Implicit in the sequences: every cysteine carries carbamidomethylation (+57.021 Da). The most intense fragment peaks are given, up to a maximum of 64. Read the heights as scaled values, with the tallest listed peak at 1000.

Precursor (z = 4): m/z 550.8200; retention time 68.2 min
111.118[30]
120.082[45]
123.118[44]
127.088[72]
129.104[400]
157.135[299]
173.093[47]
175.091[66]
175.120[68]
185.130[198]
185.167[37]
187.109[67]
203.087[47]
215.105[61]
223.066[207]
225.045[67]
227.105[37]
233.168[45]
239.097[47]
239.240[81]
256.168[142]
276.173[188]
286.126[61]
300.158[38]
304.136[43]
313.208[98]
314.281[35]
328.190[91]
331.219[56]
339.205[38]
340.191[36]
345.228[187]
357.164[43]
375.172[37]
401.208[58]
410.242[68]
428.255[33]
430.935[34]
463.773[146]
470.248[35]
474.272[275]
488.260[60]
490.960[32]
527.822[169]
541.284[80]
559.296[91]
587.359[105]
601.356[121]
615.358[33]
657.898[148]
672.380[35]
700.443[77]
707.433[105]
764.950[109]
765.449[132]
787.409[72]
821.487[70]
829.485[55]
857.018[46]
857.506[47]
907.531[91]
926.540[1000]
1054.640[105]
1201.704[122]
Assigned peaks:
  175.12 y1+
  345.23 y3+
  474.27 y4+
  587.36 y5+
  700.44 y6+
  829.49 y7+
  926.54 y8+
  463.77 y8++
  1054.64 y9+
  527.82 y9++
  1201.70 y10+
  601.36 y10++
  657.90 y11++
  707.43 y12++
  764.95 y13++
  821.49 y14++
  907.53 y16++
  185.13 b2+
  256.17 b3+
  488.26 b5+
  559.30 b6+
  672.38 b7+
  787.41 b8+
  470.25 b5-H2O+
  541.28 b6-H2O+
  157.14 a2+
  173.09 int(TA)
  175.09 int(AM-CO)
  187.11 int(DV-CO)
  203.09 int(AM)
  215.11 int(DV)
  227.11 int(PE)
  276.17 int(FK)
  286.13 int(AMT-H2O)
  300.16 int(ALD)
  304.14 int(AMT)
  328.19 int(LDV)
  340.19 int(PEL)
  375.17 int(AMTA)
  401.21 int(TALD)
  120.08 imm F
  765.45 y13++ isotope
Candidate sequences:
- ALAMTALDVIFKPELLEGIR	firm
Modified residues: none
Precursor error: +7.8 ppm
Matched intensity: 76%
Bonds covered: 17 of 19
From protein: Xaa-Arg dipeptidase (PM20D2, Q8IYS1)
Precursor neutral mass: 2199.251 Da
Order not fixed by the main ion series: A1-L2, G18-I19

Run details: The sample originates from Homo sapiens. Cleavage enzyme: trypsin. Fragmented by HCD.